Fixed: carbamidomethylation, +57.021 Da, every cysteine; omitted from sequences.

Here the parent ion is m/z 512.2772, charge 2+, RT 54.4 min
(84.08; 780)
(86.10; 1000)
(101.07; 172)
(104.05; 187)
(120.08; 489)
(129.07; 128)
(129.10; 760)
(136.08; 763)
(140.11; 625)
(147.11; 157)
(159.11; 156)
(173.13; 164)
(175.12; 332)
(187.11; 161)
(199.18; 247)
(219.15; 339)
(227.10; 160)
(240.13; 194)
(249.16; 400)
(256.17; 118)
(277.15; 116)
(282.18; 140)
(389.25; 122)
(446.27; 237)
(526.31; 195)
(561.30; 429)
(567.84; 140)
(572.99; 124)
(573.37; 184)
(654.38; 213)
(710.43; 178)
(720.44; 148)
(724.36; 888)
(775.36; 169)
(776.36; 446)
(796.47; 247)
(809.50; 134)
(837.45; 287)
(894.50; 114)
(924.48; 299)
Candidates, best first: {"VSIYDSK[Propionyl]R": 0.90}
Elemental formula: C45H74N12O15 | Precursor mass error: +0.2 ppm | Intensity explained: 39% | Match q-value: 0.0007 | Protein: Double-stranded RNA-specific adenosine deaminase (ADAR, P55265) | Position in protein: 1109-1116
Explained peaks: y1 at 175.12; y3 at 446.27; y4 at 561.30; y5 at 724.36; y6 at 837.45; y7 at 924.48; b2 at 187.11; b3-H2O at 282.18; a2 at 159.11; imm. L/I at 86.10; imm. Y at 136.08

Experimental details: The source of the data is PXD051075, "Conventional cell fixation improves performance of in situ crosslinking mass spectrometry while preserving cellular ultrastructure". Species listed for the study: Escherichia coli and Homo sapiens. Recorded for this sample: strain: A549; material: cells; treatment: 4% formaldehyde fixation; dose: 1 mM labeling reagent; time: 30 min labeling; medium: Ham's F-12K with 10% FBS. Peptides were produced with trypsin as the protease. Instrument and fragmentation method: Orbitrap Eclipse, HCD.